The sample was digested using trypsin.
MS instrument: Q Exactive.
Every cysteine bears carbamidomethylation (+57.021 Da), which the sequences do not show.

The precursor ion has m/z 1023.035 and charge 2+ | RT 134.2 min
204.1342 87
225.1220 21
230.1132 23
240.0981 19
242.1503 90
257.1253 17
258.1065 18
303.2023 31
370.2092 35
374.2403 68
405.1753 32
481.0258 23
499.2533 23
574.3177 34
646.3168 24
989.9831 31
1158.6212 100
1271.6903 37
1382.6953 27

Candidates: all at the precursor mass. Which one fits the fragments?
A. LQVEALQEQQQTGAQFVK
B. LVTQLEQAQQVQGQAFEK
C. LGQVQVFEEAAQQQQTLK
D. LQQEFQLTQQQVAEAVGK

D; LQQEFQLTQQQVAEAVGK. Per candidate, the matched b and y ions number 1 for A, 0 for B, 0 for C and 10 for D.

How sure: 99%
Annotation: 204.1342 = y2, 225.1220 = b2-17, 230.1132 = TQ internal, 240.0981 = QE-18 internal, 242.1503 = b2, 257.1253 = QQ internal, 258.1065 = QE internal, 303.2023 = y3, 370.2092 = b3, 374.2403 = y4, 405.1753 = QEF internal, 499.2533 = b4, 574.3177 = y6, 646.3168 = b5, 1158.6212 = y11, 1271.6903 = y12